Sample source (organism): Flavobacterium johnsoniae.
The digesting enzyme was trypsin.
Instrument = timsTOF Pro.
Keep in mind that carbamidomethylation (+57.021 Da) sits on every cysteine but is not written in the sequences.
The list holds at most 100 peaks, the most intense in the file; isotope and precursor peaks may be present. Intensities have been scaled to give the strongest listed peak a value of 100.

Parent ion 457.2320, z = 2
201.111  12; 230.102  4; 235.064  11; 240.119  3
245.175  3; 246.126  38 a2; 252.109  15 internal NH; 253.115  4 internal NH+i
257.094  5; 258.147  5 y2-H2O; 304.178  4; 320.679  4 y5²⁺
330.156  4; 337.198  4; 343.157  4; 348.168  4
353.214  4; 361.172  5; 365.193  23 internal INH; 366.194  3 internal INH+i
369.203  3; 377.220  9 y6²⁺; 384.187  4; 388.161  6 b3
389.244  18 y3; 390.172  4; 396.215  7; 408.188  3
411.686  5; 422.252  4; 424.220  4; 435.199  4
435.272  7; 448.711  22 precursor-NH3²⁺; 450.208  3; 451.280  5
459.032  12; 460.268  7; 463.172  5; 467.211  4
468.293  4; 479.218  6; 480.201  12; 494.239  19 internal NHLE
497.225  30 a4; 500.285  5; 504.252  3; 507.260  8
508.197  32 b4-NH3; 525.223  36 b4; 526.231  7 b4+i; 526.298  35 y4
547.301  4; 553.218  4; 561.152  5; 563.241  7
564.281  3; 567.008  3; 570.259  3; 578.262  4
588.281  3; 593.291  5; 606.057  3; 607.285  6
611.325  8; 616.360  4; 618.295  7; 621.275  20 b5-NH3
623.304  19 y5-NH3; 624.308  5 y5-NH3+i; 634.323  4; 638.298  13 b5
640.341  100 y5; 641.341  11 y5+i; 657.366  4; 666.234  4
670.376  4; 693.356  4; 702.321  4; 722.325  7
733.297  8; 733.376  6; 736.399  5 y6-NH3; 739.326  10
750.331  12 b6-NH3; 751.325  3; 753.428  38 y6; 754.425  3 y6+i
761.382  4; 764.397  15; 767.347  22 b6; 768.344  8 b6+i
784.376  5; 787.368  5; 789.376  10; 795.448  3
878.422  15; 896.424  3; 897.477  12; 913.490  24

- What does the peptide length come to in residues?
  The peptide has 7 residues.

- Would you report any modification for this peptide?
  No, none to report.

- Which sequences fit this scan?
  #1 CINHLEK (very high)

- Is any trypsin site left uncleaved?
  It has none.

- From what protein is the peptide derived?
  Queuine tRNA-ribosyltransferase (tgt, A5FNZ0), residues 172 to 178.

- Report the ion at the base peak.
  The identity of the m/z 640.341 peak is y5: the last 5 residues (NHLEK), charge 1+.

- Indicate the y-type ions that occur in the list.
  y3, y4, y5 and y6.